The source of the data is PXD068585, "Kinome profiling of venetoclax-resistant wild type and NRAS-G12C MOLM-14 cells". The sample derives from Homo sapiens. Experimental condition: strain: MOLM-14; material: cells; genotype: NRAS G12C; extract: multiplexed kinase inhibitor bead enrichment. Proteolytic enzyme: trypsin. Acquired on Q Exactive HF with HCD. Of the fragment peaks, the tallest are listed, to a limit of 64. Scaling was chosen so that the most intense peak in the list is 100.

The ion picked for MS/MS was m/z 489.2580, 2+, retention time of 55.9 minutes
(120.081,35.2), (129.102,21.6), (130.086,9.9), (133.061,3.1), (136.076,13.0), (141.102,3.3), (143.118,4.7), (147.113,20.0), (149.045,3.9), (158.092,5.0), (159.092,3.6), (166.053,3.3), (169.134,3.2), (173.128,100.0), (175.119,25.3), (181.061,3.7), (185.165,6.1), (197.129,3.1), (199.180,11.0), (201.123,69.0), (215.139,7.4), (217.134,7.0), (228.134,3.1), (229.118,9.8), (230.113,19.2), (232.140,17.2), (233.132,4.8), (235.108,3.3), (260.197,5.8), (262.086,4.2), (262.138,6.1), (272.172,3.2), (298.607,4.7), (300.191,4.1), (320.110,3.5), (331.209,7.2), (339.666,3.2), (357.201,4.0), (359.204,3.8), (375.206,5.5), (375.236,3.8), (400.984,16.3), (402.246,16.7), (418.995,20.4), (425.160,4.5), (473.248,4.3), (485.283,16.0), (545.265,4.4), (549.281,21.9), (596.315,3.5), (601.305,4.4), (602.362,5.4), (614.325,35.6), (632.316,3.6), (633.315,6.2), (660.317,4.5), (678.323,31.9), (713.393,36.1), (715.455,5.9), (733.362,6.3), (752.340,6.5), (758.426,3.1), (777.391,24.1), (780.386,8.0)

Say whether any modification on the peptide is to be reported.
Affirmative: oxidation on M5.

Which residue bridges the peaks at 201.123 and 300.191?
The spacing comes out at 99.068. That corresponds to valine (V), residue mass 99.068.

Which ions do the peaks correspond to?
* 158.092 = y1-NH3
* 173.128 = a2
* 175.119 = y1
* 201.123 = b2
* 228.134 = int. AVG
* 229.118 = int. VE
* 232.140 = y2
* 300.191 = b3
* 331.209 = y3
* 339.666 = y6++
* 402.246 = y4
* 485.283 = y5-CH4SO
* 549.281 = y5
* 614.325 = y6-CH4SO
* 660.317 = y6-H2O
* 678.323 = y6
* 713.393 = y7-CH4SO
* 777.391 = y7

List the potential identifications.
SLVEM[+15.9949]AVGR
Estimated confidence: secure
Runners-up: none in contention

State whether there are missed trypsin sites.
Count: 0.

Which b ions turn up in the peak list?
b2 and b3.

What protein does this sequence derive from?
Dual specificity mitogen-activated protein kinase kinase 1 (MAP2K1, Q02750), residues 252 to 260.

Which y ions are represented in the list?
y1, y2, y3, y4, y5, y6 and y7.